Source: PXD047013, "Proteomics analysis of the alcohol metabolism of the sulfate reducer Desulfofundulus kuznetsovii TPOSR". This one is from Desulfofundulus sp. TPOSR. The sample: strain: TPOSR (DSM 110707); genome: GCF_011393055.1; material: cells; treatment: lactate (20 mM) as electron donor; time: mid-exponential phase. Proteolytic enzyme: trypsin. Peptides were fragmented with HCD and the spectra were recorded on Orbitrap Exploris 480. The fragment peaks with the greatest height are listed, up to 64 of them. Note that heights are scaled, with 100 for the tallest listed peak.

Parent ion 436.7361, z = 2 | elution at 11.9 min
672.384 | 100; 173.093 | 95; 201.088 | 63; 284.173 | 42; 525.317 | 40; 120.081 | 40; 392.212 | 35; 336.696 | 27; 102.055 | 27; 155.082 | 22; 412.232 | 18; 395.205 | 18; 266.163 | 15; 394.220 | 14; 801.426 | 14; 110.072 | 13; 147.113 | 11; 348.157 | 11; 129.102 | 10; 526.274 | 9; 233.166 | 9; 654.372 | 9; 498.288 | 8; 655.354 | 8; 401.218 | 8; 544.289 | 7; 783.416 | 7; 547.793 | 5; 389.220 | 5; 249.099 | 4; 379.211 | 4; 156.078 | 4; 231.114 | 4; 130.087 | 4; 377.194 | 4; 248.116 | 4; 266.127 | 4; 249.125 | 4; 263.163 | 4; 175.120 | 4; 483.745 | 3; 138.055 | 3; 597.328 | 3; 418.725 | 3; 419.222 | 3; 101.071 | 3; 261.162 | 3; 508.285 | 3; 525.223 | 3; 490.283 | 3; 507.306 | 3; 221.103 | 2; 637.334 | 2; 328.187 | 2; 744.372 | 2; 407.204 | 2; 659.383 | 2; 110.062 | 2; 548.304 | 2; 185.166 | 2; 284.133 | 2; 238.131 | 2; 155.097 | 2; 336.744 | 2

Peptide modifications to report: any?
No, there is none to report.

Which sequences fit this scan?
AEFLQHK (99%)

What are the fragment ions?
101.07: immonium Q; 102.06: immonium E; 110.07: immonium H; 120.08: immonium F; 129.10: y(1)-18; 130.09: y(1)-17; 147.11: y(1); 173.09: a(2); 201.09: b(2); 233.17: int(FL-28); 238.13: int(QH-28); 261.16: int(FL); 263.16: y(4)^2; 266.13: int(QH); 266.16: y(2)-18; 284.17: y(2); 336.70: y(5)^2; 348.16: b(3); 379.21: int(LQH); 389.22: int(FLQ); 392.21: y(6)-18^2; 394.22: y(3)-18; 395.21: y(3)-17; 401.22: y(6)^2; 412.23: y(3); 507.31: y(4)-18; 508.29: y(4)-17; 525.32: y(4); 655.35: y(5)-17; 672.38: y(5); 783.42: y(6)-18; 801.43: y(6)

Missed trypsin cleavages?
There are none.

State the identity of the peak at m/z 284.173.
The identity of the m/z 284.173 peak is y(2): the last 2 residues (HK), charge 1+.

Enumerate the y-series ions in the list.
y1, y2, y3, y4, y5 and y6.